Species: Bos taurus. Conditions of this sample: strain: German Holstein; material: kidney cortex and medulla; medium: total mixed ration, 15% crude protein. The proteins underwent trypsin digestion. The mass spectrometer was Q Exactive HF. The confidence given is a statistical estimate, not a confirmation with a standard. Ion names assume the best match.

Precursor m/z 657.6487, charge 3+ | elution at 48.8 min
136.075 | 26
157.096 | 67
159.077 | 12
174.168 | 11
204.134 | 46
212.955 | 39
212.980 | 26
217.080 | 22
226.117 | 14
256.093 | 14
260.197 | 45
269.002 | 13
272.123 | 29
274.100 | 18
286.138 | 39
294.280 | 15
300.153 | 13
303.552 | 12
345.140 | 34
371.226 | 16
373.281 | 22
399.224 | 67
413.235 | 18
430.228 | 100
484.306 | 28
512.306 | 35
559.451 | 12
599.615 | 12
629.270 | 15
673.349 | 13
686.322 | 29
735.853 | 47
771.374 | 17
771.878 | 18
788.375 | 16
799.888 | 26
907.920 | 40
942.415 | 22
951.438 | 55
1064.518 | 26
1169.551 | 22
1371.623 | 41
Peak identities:
y2 +GK 204.134
y4 +PE 430.228
y6 +KD 673.349
y7 +D 788.375
y8 +Y 951.438
y9 +I 1064.518
y12 +GSY 1371.623
y12 2+ 686.322
y13 2+ +V 735.853
y15 2+ +GA 799.888
y17 2+ +N(+0.98)T 907.920
b2 +GV 157.096
b3 +N(+0.98) 272.123
int. TG 159.077
int. N(+0.98)T 217.080
int. N(+0.98)TG-H2O 256.093
int. N(+0.98)TG 274.100
int. N(+0.98)TGA 345.140
immonium Y 136.075
Match: GVN(+0.98)TGAVGSYIYDKDPEGK
Estimated probability: 99%
PTMs: deamidation on N3 | Chemical formula: C86H131N21O32 | Error: -1.3 ppm | Matched intensity: 56% | Precursor neutral mass: 1969.924 Da | Residues whose order the peaks leave open: G1-V2, G5-A6, G8-Y10, K14-D15, P16-E17, G18-K19